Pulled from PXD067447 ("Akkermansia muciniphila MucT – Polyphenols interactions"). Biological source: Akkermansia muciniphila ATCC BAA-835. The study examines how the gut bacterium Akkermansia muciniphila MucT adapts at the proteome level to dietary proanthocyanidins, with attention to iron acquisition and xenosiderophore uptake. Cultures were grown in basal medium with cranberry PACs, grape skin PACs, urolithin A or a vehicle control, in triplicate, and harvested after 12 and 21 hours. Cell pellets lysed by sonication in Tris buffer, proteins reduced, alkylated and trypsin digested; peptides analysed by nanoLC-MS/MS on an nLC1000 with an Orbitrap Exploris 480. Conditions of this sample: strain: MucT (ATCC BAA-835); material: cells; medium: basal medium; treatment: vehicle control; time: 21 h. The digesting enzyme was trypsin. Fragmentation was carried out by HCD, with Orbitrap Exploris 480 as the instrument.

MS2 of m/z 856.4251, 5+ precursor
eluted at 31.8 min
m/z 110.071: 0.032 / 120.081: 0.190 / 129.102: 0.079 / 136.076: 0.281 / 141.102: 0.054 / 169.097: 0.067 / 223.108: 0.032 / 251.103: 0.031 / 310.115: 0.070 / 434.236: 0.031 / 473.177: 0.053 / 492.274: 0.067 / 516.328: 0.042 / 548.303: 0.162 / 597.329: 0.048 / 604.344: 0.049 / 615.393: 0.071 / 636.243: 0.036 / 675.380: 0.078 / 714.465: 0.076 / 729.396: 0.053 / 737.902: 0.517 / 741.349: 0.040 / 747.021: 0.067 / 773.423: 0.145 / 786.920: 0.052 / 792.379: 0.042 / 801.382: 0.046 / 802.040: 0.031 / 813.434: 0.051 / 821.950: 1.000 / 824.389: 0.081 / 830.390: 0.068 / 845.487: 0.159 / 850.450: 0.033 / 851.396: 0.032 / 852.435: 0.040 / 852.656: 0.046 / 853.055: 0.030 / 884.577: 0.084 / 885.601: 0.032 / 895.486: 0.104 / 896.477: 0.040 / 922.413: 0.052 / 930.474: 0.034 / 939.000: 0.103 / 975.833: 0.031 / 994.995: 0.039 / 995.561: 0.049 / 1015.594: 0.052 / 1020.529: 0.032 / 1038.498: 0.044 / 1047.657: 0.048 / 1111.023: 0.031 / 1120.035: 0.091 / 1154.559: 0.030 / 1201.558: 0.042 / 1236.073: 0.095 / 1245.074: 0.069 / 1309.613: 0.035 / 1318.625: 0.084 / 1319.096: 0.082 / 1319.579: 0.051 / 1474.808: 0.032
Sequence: DGHYYSKAPFISHKDIESYYSFPAPDNTYGIVVNVRK, 0.90
PTMs: none
Intensity explained: 79%
From protein: Uncharacterized protein (Amuc_0464, B2UNJ0)
Location: 60-96
Neutral mass: 4277.089 Da
Order not shown by the fragments: D1-H3, S6-A8, P9-I16, P25-Y29, G30-I31, N34-K37
Assignments: 110.071 is H immonium, 120.081 is F immonium, 129.102 is y1-H2O, 136.076 is Y immonium, 141.102 is internal AP-CO, 169.097 is internal AP, 223.108 is internal YS-CO, 251.103 is internal YS, 310.115 is b3, 473.177 is b4, 492.274 is y13(3+), 516.328 is y4, 548.303 is y15(3+), 597.329 is y16(3+), 615.393 is y5, 636.243 is b5, 714.465 is y6, 729.396 is y13-NH3(2+), 737.902 is y13(2+), 747.021 is b19(3+), 773.423 is y14(2+), 801.382 is b20(3+), 813.434 is y15-NH3(2+), 821.950 is y15(2+), 830.390 is b21(3+), 884.577 is y8, 895.486 is y16(2+), 922.413 is b8, 930.474 is b16(2+), 939.000 is y17(2+), 994.995 is b17(2+), 1020.529 is y18(2+), 1038.498 is b18(2+), 1111.023 is b19-H2O(2+), 1120.035 is b19(2+), 1201.558 is b20(2+), 1236.073 is b21-H2O(2+), 1245.074 is b21(2+), 1309.613 is b22-H2O(2+), 1318.625 is b22(2+), 1474.808 is y13